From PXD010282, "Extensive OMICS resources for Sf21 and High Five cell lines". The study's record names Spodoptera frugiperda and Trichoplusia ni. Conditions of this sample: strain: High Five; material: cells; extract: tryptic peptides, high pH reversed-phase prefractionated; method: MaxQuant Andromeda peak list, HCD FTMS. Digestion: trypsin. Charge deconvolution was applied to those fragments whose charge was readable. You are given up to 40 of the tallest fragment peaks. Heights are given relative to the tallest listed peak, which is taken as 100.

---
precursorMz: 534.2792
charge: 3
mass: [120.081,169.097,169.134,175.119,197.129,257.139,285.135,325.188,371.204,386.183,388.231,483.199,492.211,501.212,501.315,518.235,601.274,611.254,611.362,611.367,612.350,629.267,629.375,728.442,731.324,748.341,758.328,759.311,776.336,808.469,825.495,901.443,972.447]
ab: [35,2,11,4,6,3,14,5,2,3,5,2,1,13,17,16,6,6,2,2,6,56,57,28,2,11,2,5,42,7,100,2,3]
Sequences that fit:
* HFTDQFPVQLNVR (confidence 99%)
Molecular formula: C73H109N21O20
Monoisotopic mass: 1599.8158 Da
Mass error: -0.0 ppm
Cleavages seen: 10 of 12
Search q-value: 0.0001
Taxon: Trichoplusia ni
Neutral mass: 1599.816 Da
Interpreted peaks:
  120.081 F immonium
  169.134 internal PV-CO
  175.119 y1
  197.129 internal PV
  257.139 a2
  285.135 b2
  325.188 internal PVQ
  371.204 y3-NH3
  386.183 b3
  388.231 y3
  483.199 b4-H2O
  492.211 internal FTDQ
  501.212 b4
  501.315 y4
  601.274 a5
  611.254 b5-H2O
  612.350 y5-NH3
  629.267 b5
  629.375 y5
  728.442 y6
  748.341 a6
  758.328 b6-H2O
  759.311 b6-NH3
  776.336 b6
  808.469 y7-NH3
  825.495 y7